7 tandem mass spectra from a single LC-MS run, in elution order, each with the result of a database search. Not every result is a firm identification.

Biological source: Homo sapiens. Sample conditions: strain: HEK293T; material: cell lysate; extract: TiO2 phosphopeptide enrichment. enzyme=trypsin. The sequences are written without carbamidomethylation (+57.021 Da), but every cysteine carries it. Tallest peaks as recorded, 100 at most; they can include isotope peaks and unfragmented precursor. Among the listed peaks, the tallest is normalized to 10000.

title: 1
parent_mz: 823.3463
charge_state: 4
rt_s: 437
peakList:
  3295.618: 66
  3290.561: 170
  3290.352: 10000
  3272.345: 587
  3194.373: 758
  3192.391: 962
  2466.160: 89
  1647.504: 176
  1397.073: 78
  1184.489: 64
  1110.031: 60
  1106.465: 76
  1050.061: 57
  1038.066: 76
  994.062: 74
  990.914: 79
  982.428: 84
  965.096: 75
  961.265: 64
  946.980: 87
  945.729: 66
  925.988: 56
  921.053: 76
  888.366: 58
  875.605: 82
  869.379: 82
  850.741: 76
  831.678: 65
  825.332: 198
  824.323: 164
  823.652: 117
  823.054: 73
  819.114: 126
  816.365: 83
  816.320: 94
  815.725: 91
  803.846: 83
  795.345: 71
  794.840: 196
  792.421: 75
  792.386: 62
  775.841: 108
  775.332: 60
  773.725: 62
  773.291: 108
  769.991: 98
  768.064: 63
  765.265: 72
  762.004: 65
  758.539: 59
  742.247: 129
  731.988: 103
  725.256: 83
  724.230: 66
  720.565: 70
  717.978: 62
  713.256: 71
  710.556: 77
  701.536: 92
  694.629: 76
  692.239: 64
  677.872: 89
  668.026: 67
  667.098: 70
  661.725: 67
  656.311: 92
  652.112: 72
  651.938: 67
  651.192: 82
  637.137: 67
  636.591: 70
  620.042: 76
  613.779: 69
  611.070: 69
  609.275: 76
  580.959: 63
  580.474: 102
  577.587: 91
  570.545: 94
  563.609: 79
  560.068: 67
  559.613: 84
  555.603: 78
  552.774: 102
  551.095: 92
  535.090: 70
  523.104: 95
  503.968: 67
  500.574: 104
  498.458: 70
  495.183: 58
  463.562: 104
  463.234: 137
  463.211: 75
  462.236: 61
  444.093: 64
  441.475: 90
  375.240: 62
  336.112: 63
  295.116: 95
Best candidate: DGQGTAGGHGSGGGQRPGGGHGSGGGQGPGDGHGS[Phospho]GGGK (0.25); else DGQGTAGGHGSGGGQRPGGGHGS[Phospho]GGGQGPGDGHGSGGGK (0.15); else DGQGTAGGHGS[Phospho]GGGQRPGGGHGSGGGQGPGDGHGSGGGK (0.15); else DGQGT[Phospho]AGGHGSGGGQRPGGGHGSGGGQGPGDGHGSGGGK (0.05)
Too few site-determining ions to place the modification firmly.
Neutral mass: 3289.356 Da
Explained peaks (first sequence):
b20-NH3^2	816.365
y33^3	921.053
b27-NH3^2	1106.465
p	3290.352

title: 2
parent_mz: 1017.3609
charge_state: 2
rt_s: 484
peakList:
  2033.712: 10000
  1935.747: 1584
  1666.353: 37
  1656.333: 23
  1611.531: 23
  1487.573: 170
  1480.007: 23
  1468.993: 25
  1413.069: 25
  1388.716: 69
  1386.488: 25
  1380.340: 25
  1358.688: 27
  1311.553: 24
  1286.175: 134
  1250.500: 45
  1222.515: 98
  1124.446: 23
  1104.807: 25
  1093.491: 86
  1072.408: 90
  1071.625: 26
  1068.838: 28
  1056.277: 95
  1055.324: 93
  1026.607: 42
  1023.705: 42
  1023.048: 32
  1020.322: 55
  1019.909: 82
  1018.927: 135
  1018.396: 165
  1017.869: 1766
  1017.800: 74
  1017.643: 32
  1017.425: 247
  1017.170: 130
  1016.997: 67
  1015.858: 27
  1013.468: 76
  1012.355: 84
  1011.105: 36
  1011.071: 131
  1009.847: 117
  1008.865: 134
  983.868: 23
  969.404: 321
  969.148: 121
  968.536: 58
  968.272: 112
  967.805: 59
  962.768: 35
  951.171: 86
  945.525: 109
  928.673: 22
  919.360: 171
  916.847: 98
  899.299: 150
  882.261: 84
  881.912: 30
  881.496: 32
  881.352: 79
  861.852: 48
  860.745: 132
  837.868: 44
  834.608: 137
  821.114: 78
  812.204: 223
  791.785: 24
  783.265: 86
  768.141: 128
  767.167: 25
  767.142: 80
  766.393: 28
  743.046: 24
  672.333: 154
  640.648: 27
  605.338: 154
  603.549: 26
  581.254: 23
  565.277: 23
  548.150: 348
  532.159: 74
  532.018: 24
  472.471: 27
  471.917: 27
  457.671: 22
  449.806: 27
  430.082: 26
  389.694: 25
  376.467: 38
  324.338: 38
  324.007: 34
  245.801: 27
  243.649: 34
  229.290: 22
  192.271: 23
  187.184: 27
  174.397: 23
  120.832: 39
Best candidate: HQS[Phospho]DPS[Phospho]EDEDERSSQK (0.55)
Neutral mass: 2032.707 Da
Explained peaks:
b4	548.150
y5	605.338
b6	812.204
p-NH3^2	1008.865
b8	1056.277
y9	1093.491
y10	1222.515
p	2033.712

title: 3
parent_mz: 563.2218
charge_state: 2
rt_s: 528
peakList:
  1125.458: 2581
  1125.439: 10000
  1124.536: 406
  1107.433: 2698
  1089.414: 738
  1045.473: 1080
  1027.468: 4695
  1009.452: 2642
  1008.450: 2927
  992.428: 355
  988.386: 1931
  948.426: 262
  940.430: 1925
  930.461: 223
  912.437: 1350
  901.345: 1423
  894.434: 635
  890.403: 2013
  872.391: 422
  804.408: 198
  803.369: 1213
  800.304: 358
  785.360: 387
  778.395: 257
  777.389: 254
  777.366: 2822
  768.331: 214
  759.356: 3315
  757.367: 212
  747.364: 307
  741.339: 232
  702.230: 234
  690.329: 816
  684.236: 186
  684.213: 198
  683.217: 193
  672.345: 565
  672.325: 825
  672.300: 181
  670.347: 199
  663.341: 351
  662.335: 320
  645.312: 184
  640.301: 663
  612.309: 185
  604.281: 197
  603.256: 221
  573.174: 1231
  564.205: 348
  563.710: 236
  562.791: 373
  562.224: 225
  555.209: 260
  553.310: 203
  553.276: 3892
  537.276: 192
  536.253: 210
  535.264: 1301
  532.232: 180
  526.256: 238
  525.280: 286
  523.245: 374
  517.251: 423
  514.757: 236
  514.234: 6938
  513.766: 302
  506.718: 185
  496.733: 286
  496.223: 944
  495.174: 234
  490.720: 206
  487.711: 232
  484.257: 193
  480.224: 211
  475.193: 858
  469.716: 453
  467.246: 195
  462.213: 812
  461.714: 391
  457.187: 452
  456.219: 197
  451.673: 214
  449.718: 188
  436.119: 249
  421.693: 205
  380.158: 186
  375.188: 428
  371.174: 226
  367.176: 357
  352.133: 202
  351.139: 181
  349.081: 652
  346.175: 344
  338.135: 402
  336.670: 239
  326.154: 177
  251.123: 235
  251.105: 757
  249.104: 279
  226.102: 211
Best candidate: HSTVQHSYS[Phospho] (0.99)
Theoretical neutral mass: 1124.4288 Da
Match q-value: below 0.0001
Source protein: Desmoglein-2 (DSG2, Q14126)
Neutral mass: 1124.429 Da
Order not shown by the fragments: V4-Q5
Explained peaks:
y2-H3PO4	251.105
b3	326.154
b6-H2O^2	336.670
y3-H3PO4	338.135
y2	349.081
y3	436.119
b8-H2O^2	461.714
b8-NH3^2	462.213
y4-H3PO4	475.193
p-H3PO4^2	514.234
a5	525.280
b5-H2O	535.264
b5-NH3	536.253
b5	553.276
y4	573.174
y5-H3PO4	603.256
a6	662.335
b6-H2O	672.325
y5-H2O	683.217
y5-NH3	684.213
b6	690.329
b7-H2O	759.356
b7	777.366
y6	800.304
y7-H3PO4	803.369
y8-H3PO4	890.403
y7	901.345
a8	912.437
b8	940.430
y8	988.386
p	1125.439

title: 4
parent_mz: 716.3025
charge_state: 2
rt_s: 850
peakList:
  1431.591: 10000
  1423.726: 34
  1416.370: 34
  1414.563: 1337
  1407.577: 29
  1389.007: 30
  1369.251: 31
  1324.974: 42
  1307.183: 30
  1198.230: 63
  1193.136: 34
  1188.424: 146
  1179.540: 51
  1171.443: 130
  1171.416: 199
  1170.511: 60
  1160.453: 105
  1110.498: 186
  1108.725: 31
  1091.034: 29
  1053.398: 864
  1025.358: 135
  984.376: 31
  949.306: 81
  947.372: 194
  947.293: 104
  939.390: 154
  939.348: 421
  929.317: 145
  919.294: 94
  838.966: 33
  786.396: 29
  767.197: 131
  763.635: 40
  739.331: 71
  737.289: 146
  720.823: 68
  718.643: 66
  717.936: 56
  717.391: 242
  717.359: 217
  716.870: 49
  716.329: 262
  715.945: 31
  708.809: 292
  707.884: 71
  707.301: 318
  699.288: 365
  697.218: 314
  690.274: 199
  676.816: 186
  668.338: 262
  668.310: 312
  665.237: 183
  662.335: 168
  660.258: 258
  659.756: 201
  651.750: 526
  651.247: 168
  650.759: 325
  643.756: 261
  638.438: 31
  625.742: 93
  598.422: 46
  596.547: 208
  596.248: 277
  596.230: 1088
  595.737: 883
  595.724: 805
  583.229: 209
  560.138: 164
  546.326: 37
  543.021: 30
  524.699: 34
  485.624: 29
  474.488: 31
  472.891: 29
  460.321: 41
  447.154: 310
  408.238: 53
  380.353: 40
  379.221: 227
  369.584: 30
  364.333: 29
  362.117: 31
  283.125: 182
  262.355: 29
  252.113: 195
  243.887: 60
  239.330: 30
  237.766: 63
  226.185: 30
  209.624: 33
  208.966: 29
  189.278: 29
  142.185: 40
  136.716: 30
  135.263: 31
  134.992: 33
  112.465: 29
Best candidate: IQHNSDY[Phospho]SYPK (0.85); else IQHNSDYSY[Phospho]PK (0.10)
Too few site-determining ions to place the modification firmly.
Theoretical neutral mass: 1430.5868 Da
Source protein: Trafficking protein particle complex subunit 8 (TRAPPC8, Q9Y2L5)
Neutral mass: 1430.590 Da
Order not shown by the fragments: S5-D6, Y7-S8, P10-K11
Explained peaks (first sequence):
y9^2	595.724
y9^2 13C	596.230
y10-H2O^2	650.759
y10-NH3^2	651.247
y10^2	659.756
y10^2 13C	660.258
p-H2O^2	707.301
y5	737.289
y7	939.348
b8	1025.358
y8	1053.398
b9-NH3	1171.416
b9	1188.424
p	1431.591

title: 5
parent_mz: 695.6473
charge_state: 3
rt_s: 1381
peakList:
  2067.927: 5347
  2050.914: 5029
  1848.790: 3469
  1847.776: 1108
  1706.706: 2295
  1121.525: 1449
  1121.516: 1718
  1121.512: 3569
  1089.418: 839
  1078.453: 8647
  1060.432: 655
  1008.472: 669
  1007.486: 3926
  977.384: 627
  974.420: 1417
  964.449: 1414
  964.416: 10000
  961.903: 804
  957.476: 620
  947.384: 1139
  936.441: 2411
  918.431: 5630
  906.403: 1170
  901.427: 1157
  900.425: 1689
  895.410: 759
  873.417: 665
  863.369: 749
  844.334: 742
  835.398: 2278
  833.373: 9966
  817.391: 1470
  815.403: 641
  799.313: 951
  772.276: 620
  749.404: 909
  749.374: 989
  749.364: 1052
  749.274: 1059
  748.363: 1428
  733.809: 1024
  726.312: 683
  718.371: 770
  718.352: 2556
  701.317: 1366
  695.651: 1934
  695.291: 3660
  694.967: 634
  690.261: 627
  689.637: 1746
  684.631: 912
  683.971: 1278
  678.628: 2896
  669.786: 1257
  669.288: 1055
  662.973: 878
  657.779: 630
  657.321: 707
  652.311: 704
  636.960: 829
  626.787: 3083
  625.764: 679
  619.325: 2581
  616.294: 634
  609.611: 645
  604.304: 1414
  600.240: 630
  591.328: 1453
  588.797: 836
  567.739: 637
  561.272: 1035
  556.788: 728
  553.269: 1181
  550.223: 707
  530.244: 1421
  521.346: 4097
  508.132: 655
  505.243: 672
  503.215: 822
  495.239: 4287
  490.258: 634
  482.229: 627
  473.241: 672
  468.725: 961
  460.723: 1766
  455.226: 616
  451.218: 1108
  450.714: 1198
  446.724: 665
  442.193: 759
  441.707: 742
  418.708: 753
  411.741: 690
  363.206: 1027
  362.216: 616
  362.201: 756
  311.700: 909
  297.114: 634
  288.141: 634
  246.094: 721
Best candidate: KS[Phospho]PLIESTANMDNNQSQK (0.99)
Theoretical neutral mass: 2083.9245 Da
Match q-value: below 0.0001
Source protein: Protein phosphatase 1 regulatory subunit 12A (PPP1R12A, O14974)
Neutral mass: 2083.920 Da
Order not shown by the fragments: K1-S2, P3-I5, S16-K18
Explained peaks:
y3	362.201
b8^2	468.725
y4-NH3	473.241
y4	490.258
b9-H2O^2	495.239
b5-H3PO4	521.346
b10^2	561.272
a5	591.328
y5	604.304
b5	619.325
y11^2	625.764
b11^2	626.787
y12^2	669.288
y12^2 13C	669.786
p-H2O^3	689.637
p^3	695.651
y6-NH3	701.317
y6	718.352
y13^2	733.809
b6	748.363
b6 13C	749.364
b7-H2O	817.391
y7	833.373
b7	835.398
y16^2	895.410
b8-H2O	918.431
b8	936.441
y8-NH3	947.384
y8	964.416
b9	1007.486
y9-H2O	1060.432
y9	1078.453
b10	1121.525
b15-NH3	1706.706

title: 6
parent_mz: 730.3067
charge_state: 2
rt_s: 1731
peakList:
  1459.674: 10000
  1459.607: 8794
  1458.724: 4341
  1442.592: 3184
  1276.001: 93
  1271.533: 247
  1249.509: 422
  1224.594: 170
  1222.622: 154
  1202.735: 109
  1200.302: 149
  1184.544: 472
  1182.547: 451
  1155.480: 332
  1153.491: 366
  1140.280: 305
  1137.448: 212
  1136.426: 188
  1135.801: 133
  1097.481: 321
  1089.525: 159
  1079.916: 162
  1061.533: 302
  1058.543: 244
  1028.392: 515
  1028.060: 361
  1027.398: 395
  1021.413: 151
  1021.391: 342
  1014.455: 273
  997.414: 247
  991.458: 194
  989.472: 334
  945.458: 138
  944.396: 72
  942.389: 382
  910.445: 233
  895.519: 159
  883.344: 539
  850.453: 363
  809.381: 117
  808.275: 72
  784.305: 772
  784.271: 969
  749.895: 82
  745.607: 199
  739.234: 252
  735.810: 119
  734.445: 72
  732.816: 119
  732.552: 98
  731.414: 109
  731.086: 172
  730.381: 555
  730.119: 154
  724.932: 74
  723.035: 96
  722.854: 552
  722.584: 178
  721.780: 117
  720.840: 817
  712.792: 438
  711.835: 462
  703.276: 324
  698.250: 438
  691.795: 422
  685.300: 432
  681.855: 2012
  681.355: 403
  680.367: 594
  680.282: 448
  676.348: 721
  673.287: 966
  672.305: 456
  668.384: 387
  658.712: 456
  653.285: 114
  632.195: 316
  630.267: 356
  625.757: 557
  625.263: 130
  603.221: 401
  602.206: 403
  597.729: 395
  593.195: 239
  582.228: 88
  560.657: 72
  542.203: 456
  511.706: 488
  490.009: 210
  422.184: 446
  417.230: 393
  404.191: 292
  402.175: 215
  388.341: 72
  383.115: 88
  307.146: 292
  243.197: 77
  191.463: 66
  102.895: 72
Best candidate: NPIDHVSFY[Phospho]CK (0.85); else NPIDHVS[Phospho]FYCK (0.05)
Too few site-determining ions to place the modification firmly.
Theoretical neutral mass: 1458.6003 Da
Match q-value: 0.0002
Source protein: Deoxynucleoside triphosphate triphosphohydrolase SAMHD1 (SAMHD1, Q9Y3Z3)
Neutral mass: 1458.599 Da
Order not shown by the fragments: P2-H5, S7-F8, C10-K11
Explained peaks (first sequence):
y2	307.146
y10^2	673.287
b6	676.348
p-NH3^2	721.780
y5	784.271
y6	883.344
b8	910.445
b9-NH3	1136.426
b9	1153.491
p	1459.607

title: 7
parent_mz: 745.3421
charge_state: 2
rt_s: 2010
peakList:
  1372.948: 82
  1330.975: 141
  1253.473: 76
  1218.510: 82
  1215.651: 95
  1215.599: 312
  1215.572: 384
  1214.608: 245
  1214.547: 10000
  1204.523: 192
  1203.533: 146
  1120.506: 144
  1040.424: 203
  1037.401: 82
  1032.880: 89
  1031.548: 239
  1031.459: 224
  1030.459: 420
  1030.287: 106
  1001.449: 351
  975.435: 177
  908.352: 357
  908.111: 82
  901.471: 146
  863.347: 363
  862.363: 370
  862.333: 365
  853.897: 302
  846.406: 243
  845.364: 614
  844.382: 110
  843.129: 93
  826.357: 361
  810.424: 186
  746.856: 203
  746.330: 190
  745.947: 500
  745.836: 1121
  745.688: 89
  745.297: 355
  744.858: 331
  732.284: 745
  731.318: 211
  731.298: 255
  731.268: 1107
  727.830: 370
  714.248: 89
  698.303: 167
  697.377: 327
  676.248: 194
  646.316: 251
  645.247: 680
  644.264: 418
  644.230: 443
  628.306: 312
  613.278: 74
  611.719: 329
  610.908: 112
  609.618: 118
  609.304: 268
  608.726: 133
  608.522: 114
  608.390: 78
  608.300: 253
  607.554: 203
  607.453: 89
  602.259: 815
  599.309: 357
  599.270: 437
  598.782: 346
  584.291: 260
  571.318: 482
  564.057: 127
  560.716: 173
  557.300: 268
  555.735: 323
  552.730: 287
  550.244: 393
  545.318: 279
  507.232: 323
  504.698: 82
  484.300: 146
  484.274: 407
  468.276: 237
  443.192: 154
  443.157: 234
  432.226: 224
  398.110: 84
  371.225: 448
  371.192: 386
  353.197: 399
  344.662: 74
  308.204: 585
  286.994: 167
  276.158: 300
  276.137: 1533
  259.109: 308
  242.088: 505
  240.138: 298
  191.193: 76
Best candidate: FQPSSVLSPY[Phospho]ER (0.55); else FQPSSVLS[Phospho]PYER (0.35)
Too few site-determining ions to place the modification firmly.
Source protein: tRNA-splicing endonuclease subunit Sen54 (TSEN54, Q7Z6J9)
Neutral mass: 1488.670 Da
Explained peaks (first sequence):
b2-NH3	259.109
b2	276.137
int PSSV	371.192
b4-NH3	443.192
int PSSVL	484.274
y9-H2O^2	550.244
y10-H2O^2	598.782
y10-NH3^2	599.270
b6-H2O	628.306
b6	646.316
y5-NH3	714.248
y5	731.268
y6-H2O	826.357
y8	1030.459
y8 13C	1031.459
y10	1214.547